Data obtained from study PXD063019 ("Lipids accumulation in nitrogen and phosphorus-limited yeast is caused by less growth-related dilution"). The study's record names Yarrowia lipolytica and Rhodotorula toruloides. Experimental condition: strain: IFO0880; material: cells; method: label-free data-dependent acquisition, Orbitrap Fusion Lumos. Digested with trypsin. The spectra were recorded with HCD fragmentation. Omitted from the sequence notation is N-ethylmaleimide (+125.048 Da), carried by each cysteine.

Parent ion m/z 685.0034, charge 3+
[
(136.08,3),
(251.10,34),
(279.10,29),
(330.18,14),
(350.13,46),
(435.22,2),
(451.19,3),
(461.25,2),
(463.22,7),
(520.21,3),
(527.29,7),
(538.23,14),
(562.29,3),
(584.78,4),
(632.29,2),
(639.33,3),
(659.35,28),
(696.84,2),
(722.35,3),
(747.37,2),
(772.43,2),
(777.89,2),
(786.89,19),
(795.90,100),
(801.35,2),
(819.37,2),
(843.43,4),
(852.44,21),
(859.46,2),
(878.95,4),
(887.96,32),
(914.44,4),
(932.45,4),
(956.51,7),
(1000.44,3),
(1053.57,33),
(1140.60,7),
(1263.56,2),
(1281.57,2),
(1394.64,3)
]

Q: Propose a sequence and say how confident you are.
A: DYALPTDHSPPSLPTNATR, probability 99%

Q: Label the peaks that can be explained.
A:
| m/z | ion |
|---|---|
| 136.08 | immonium Y |
| 251.10 | a2 |
| 279.10 | b2 |
| 330.18 | y6++ |
| 350.13 | b3 |
| 435.22 | a4 |
| 451.19 | int(PTDH) |
| 461.25 | y4 |
| 463.22 | b4 |
| 527.29 | y10++ |
| 538.23 | int(PTDHS) |
| 562.29 | y5 |
| 632.29 | b12-H2O++ |
| 639.33 | y12++ |
| 659.35 | y6 |
| 696.84 | y13++ |
| 747.37 | y14++ |
| 772.43 | y7 |
| 786.89 | y15-H2O++ |
| 795.90 | y15++ |
| 843.43 | y16-H2O++ |
| 852.44 | y16++ |
| 859.46 | y8 |
| 878.95 | y17-H2O++ |
| 887.96 | y17++ |
| 956.51 | y9 |
| 1000.44 | b9 |
| 1053.57 | y10 |
| 1140.60 | y11 |
| 1263.56 | b12-H2O |
| 1281.57 | b12 |
| 1394.64 | b13 |